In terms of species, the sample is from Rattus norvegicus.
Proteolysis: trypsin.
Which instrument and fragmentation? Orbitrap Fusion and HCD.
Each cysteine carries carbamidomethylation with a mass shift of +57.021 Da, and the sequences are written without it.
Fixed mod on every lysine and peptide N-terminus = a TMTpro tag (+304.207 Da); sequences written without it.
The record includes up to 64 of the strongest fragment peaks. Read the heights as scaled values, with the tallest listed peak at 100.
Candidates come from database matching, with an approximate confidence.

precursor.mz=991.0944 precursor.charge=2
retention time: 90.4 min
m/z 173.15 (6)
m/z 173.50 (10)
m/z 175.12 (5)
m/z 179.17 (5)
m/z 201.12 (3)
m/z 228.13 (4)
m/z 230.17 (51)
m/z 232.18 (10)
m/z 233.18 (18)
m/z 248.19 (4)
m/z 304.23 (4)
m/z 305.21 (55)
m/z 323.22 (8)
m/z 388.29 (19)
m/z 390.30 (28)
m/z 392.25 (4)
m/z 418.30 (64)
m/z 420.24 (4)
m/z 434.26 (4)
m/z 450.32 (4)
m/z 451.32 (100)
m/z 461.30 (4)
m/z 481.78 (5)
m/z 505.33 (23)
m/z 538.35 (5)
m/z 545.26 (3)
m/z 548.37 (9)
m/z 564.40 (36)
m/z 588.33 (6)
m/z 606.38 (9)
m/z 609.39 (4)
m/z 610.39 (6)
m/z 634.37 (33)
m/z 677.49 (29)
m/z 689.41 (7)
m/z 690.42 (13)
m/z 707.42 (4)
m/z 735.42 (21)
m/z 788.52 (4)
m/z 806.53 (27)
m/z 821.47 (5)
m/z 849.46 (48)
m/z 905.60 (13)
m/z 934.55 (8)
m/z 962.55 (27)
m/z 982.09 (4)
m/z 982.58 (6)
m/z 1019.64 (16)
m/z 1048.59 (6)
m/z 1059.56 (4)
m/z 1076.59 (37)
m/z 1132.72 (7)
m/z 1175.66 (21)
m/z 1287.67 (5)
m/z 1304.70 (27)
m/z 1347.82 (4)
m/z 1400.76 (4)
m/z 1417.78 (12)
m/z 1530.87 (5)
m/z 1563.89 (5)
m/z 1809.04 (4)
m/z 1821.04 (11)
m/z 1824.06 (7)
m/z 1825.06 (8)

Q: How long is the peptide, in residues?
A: 12 residues in total.

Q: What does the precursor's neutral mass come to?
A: It is 1980.174 Da, since (m/z − 1.00728) × 2 gives that value.

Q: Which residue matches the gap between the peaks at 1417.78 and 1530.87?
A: The peaks are 113.09 apart, matching leucine or isoleucine (L/I) with residue mass 113.08.

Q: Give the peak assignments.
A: 451.32 y1, 564.40 y2, 677.49 y3, 806.53 y4, 905.60 y5, 1019.64 y6, 1132.72 y7, 1347.82 y9, 1563.89 y11, 418.30 b1, 505.33 b2, 634.37 b3, 735.42 b4, 849.46 b5, 962.55 b6, 1076.59 b7, 1175.66 b8, 1304.70 b9, 1417.78 b10, 1530.87 b11, 788.52 y4-18, 1059.56 b7-17, 1287.67 b9-17, 1400.76 b10-17, 390.30 a1, 606.38 a3, 707.42 a4, 821.47 a5, 934.55 a6, 1048.59 a7, 982.09 precursor-18^2+, 982.58 precursor-17^2+, 228.13 internal NL, 305.21 cleaved tag

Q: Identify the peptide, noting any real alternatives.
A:
1. LSETNLNVELLK (confidence 99%)